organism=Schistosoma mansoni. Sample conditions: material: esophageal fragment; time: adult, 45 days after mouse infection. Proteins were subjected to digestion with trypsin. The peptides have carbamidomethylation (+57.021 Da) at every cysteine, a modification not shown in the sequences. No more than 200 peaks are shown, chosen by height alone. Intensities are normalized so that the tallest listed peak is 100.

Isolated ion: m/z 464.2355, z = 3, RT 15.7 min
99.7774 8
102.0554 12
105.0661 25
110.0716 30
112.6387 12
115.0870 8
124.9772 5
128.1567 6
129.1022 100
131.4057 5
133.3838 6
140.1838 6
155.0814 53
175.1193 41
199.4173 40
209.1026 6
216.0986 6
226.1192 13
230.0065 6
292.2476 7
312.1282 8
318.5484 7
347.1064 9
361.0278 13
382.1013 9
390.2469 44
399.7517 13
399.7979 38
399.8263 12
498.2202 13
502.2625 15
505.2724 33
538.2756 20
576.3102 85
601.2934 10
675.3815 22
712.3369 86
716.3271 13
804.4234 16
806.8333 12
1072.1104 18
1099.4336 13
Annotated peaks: E immonium at 102.06, y1 at 175.12, b2-H2O at 226.12, y3 at 390.25, y4 at 505.27, y5 at 576.31, y6 at 675.38, b7 at 716.33, y7 at 804.42
Sequences that fit:
#1 DKNSAAEVADKSR (95%)
Modified residues: none
Theoretical neutral mass: 1389.6848 Da
Precursor error: -0.1 ppm
Intensity explained: 31%
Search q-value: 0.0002
Neutral mass: 1389.685 Da